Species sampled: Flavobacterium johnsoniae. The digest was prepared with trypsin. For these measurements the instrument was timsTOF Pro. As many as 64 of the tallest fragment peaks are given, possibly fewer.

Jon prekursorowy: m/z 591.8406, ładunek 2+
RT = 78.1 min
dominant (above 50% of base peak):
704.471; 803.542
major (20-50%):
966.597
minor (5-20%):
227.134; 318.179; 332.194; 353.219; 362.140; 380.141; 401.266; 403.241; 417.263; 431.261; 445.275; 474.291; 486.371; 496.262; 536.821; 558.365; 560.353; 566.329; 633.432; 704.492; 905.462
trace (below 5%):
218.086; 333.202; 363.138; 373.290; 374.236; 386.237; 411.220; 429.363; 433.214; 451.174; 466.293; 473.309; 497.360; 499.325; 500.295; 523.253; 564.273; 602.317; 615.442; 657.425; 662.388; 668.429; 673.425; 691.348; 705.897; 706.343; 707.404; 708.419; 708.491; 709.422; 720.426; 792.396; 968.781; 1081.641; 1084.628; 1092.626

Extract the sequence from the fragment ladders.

Precursor neutral mass is 1181.667 Da (m/z 591.8406, charge state 2+).

y-ion series, C-terminus onward, starting at 19.018 (water plus a proton):
y? 486.371: +467.353 = a gap, left open
y? 633.432: +147.061 = F
y? 704.471: +71.039 = A
y? 803.542: +99.071 = V
y? 966.597: +163.055 = Y
y? 1081.641: +115.044 = D
Step from the final y ion to the whole peptide (MH+): 101.03 = T

Sequence with mass gaps: TDYVAF<467.353>.

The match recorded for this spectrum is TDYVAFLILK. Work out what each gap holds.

LILK weighs 467.347, for the gap of 467.353.
The peptide's calculated mass is 1181.670 Da.

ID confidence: near certain
Identified fragments: 318.18 [internal-VAF], 362.14 [b3-H2O+], 380.14 [b3+], 486.37 [y4+], 633.43 [y5+], 704.47 [y6+], 792.40 [b7-H2O+], 803.54 [y7+], 905.46 [b8-H2O+], 966.60 [y8+], 1081.64 [y9+]